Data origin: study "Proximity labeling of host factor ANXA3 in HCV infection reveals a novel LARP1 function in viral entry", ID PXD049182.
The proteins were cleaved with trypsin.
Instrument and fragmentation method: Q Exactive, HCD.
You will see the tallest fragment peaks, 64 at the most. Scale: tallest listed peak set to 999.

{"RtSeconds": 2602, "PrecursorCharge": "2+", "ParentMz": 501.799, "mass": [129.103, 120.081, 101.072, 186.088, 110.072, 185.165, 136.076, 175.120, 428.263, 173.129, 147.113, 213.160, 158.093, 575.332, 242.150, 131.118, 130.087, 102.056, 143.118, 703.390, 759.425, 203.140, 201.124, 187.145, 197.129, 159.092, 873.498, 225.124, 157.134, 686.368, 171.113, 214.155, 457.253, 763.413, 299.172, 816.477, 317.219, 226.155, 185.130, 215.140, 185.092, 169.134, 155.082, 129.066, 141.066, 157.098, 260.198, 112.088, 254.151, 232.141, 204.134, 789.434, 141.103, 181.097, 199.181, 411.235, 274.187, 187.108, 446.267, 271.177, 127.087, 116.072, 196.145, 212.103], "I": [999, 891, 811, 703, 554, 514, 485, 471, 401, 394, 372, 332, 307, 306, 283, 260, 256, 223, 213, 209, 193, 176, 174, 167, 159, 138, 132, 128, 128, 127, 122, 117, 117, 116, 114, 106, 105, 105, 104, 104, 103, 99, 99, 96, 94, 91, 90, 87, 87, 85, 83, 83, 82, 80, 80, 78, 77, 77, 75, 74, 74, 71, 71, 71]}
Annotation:
y(1) 147.11
y(3) 317.22
b(2) 129.07
b(3) 242.15
b(7) 686.37
y(1)-H2O 129.10
y(1)-NH3 130.09
a(2) 101.07
a(3) 214.16
imm. E 102.06
Top hit: AGITTIEAVK
ID confidence: 90%
Chemical formula: C44H79N11O15 | Calculated monoisotopic mass: 1001.5757 Da | Backbone bonds with an ion: 4 of 9 | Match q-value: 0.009